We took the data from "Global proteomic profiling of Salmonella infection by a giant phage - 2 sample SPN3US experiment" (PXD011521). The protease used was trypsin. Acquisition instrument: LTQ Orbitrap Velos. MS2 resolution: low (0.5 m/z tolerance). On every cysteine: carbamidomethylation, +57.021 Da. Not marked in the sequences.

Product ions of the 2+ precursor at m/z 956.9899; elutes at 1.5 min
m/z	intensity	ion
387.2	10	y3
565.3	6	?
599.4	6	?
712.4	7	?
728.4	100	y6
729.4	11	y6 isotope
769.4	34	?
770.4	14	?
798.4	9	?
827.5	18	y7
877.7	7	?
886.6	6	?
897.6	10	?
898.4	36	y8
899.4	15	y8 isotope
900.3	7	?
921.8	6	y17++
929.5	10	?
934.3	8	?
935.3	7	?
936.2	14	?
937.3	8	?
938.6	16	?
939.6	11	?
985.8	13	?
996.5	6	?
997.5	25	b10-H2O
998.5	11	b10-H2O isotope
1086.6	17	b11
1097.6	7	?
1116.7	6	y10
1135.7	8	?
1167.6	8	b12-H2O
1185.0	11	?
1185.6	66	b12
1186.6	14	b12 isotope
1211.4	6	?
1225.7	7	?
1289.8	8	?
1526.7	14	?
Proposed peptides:
1. ALIEGIEASMAVPLMPDR, 90%
Molecular formula: C83H141N21O26S2; Theoretical neutral mass: 1911.9798 Da; Share of listed intensity explained: 57%; Measured neutral mass: 1911.965 Da; Order taken from the database: L2-A8, S9-M10, P13-M15, P16-R18